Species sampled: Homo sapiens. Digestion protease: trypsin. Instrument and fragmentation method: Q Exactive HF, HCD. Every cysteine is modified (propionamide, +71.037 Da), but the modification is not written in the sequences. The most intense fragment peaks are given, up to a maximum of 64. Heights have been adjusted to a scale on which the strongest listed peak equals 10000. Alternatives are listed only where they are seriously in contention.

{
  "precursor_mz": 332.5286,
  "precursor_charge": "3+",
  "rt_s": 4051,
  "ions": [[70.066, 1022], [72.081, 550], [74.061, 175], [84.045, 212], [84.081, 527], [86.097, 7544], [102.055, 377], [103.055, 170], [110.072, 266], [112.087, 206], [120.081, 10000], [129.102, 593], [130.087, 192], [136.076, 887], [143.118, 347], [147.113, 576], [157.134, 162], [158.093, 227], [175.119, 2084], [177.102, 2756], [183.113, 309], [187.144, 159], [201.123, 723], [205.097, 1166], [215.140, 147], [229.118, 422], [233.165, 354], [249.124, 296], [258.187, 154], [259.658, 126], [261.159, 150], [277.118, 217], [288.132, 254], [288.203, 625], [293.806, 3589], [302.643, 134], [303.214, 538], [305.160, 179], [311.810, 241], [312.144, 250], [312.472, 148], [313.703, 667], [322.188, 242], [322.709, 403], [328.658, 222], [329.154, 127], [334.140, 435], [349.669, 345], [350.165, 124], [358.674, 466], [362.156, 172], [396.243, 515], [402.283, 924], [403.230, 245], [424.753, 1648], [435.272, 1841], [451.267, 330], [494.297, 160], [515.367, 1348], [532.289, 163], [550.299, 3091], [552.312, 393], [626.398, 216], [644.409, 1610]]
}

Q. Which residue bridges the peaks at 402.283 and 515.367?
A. Peak-to-peak difference 113.084; matches leucine or isoleucine (L/I), residue mass 113.084.

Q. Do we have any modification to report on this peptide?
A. No modifications to list.

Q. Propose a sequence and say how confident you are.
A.
- FGFELVKR, probability 0.99

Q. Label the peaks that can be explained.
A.
ion	m/z
y1+	175.119
y2+	303.214
y3+	402.283
y4+	515.367
y4++	258.187
y5+	644.409
y5++	322.709
y6++	396.243
y7++	424.753
b2+	205.097
y1-NH3+	158.093
y5-H2O+	626.398
y5-H2O++	313.703
a2+	177.102
internal-FE-CO	249.124
internal-FE	277.118
internal-GFE	334.140
imm V	72.081
imm E-H2O	84.045
imm K-NH3	84.081
imm L/I	86.097
imm E	102.055
imm R-NH3	112.087
imm F	120.081

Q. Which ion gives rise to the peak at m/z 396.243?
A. The signal at m/z 396.243 is annotated y6++: the last 6 residues (FELVKR), charge 2+.

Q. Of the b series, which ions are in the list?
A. b2.

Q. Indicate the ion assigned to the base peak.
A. m/z 120.081 corresponds to imm F, i.e. the immonium ion of phenylalanine.